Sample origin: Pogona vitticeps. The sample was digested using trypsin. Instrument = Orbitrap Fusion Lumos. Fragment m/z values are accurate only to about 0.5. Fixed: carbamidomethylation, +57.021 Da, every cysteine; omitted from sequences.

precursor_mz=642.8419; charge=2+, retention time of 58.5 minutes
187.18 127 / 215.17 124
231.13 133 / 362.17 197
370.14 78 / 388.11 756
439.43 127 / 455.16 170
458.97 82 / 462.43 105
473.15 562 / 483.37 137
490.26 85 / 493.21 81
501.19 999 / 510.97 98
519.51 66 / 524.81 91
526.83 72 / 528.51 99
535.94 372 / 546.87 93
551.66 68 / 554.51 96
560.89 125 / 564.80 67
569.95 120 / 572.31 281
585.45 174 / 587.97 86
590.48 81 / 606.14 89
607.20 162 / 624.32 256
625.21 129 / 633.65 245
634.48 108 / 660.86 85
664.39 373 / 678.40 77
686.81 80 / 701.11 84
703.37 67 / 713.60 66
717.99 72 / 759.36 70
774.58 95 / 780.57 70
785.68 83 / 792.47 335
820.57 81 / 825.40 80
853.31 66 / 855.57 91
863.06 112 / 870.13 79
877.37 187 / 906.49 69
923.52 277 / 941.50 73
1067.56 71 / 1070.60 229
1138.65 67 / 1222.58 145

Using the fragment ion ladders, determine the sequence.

The precursor at m/z 642.8419 with charge 2+ has a neutral mass of 1283.669 Da.

y-ion ladder, read starting at the C-terminus, from H2O plus a proton (19.018):
y 664.39: +645.37 = unidentified residues
y 792.47: +128.08 = K/Q
y 923.52: +131.05 = M
y 1070.60: +147.08 = F
From the last y ion up to MH+: 214.08 = possibly D + V, or L/I + T

Start at 1.007 (a proton) and follow the b series from the N-terminus:
b2 215.17: +214.16 = possibly D + V, or L/I + T
b3 362.17: +147.00 = F
b4 493.21: +131.04 = M
b6 678.40: +185.19 = possibly A + N, or G + K/Q
b7 825.40: +147.00 = F
b9 1067.56: +242.16 = possibly E + L/I, or K/Q + N
b10 1138.65: +71.09 = A
How far from the last b ion to MH+ minus water? 128.02 = K/Q

From b 678.40, y 664.39 and the neutral mass: 57.11 = G

Combined: {214.16}FM(K/Q)GF{242.16}A(K/Q). These steps give only the mass of each gap.

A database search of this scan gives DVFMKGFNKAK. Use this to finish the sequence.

Gap 214.16 -> DV (214.095)
Gap 242.16 -> NK (242.138)
Peptide mass: 1283.670 Da (calculated).

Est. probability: 99%
Assignments:
a2: 187.18
b2: 215.17
b3: 362.17
y8 2+: 462.43
b4: 493.21
y9 2+: 535.94
b10 2+: 569.95
y10 2+: 585.45
y6: 664.39
b6: 678.40
y7: 792.47
b7: 825.40
y8-NH3: 906.49
y8: 923.52
b9: 1067.56
y9: 1070.60
b10: 1138.65